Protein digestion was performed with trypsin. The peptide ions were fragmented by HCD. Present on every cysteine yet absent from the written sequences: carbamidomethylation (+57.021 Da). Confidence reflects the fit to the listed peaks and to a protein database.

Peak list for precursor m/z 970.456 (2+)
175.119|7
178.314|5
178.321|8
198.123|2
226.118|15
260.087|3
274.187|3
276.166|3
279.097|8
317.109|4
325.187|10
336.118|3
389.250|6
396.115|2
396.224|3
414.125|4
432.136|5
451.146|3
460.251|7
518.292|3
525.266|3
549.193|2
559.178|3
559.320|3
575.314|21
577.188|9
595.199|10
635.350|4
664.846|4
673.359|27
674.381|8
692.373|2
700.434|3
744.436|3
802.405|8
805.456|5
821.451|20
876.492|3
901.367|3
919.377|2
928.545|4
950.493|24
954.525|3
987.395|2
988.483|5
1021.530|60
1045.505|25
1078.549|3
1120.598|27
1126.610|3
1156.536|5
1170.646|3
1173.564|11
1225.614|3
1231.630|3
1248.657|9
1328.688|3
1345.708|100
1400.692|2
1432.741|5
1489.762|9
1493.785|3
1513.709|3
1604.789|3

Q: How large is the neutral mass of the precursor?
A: 1938.897 Da, where the mass equals 2 times (m/z − 1.00728).

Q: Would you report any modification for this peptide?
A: No, nothing to report.

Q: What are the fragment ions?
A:
* 175.119 = y1
* 276.166 = y2
* 389.250 = y3
* 518.292 = y4
* 575.314 = y5
* 674.381 = y6
* 821.451 = y7
* 950.493 = y8
* 1021.530 = y9
* 1120.598 = y10
* 1248.657 = y11
* 1345.708 = y12
* 673.359 = y12(2+)
* 1432.741 = y13
* 1489.762 = y14
* 1604.789 = y15
* 336.118 = b3
* 451.146 = b4
* 595.199 = b6
* 919.377 = b9
* 1231.630 = y11-17
* 1328.688 = y12-17
* 664.846 = y12-17(2+)
* 577.188 = b6-18
* 901.367 = b9-18
* 198.123 = int. PQ-28
* 226.118 = int. PQ
* 260.087 = int. DGS
* 279.097 = int. DY
* 325.187 = int. PQV
* 396.224 = int. PQVA
* 525.266 = int. PQVAE

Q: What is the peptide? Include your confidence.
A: GDYDGSPQVAEFVGELTR (very high)

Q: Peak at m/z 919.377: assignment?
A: The peak at m/z 919.377 is assigned to b9, which represents the first 9 residues (GDYDGSPQV), charge 1+.